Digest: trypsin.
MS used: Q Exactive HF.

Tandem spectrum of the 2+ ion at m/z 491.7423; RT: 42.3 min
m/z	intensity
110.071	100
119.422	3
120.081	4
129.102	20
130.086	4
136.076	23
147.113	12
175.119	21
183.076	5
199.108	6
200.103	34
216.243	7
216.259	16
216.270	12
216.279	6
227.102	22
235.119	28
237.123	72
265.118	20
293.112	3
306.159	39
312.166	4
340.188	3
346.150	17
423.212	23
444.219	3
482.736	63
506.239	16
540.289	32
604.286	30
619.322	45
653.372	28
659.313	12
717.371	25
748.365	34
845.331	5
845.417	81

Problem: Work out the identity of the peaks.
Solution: y1 +R at 175.119; y2 +M at 306.159; y4 +AE at 506.239; y5 +I at 619.322; y6 +E at 748.365; y7 +P at 845.417; y7²⁺ at 423.212; b2 +HP at 235.119; b3-H2O at 346.150; b6-H2O at 659.313; precursor-H2O²⁺ at 482.736; int. PE-CO at 199.108; int. PE at 227.102; int. PEI at 340.188; H immonium at 110.071

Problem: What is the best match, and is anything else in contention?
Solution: HPEIAEMR
Probability: 0.99

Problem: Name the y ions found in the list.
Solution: y1, y2, y4, y5, y6 and y7.